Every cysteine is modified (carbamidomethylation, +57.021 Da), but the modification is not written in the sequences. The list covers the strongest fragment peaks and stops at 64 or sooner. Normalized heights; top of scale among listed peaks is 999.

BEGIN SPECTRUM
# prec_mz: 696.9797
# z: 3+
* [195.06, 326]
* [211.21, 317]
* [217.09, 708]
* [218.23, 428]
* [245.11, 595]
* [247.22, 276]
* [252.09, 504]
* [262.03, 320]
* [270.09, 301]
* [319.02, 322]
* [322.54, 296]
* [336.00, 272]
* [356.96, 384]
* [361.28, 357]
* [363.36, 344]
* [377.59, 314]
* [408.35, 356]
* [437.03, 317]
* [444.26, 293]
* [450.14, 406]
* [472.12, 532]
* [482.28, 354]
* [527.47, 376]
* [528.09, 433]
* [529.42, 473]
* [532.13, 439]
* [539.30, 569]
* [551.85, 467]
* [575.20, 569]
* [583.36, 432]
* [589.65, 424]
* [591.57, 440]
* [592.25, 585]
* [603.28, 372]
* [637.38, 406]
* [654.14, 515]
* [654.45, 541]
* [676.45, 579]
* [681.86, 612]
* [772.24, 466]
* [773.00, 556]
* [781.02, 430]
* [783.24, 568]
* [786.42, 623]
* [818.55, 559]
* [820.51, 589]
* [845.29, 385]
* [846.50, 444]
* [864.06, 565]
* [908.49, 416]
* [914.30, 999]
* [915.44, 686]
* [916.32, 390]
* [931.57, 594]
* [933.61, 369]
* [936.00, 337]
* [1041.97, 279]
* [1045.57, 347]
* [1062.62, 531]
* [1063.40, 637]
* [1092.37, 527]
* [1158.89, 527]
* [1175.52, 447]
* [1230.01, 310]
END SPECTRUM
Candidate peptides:
1) DKYANPEIMIMEN[+0.9840]GYGDK: 99%
Mass error: -0.3 ppm
Intensity explained: 26%
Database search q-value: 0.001
Precursor neutral mass: 2087.917 Da
Order taken from the database: D1-N5, P6-E7, D17-K18
Matched peaks: y8 at 914.30, y8 M+1 at 915.44, b8 at 931.57, b5 at 592.25, y5 at 539.30, y7 at 783.24, b7 at 818.55, y6 at 654.45, b9 at 1062.62, b10 at 1175.52, b9^2 at 532.13, y4 at 482.28, y3 at 319.02, y2 at 262.03

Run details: Sample species: Arabidopsis thaliana. The sample: material: seedlings (2-week-old); extract: anti-GFP immunoprecipitate. Protein digestion was performed with trypsin. The instrument was Orbitrap Fusion. Fragments were measured at unit resolution, so match them within 0.5 m/z.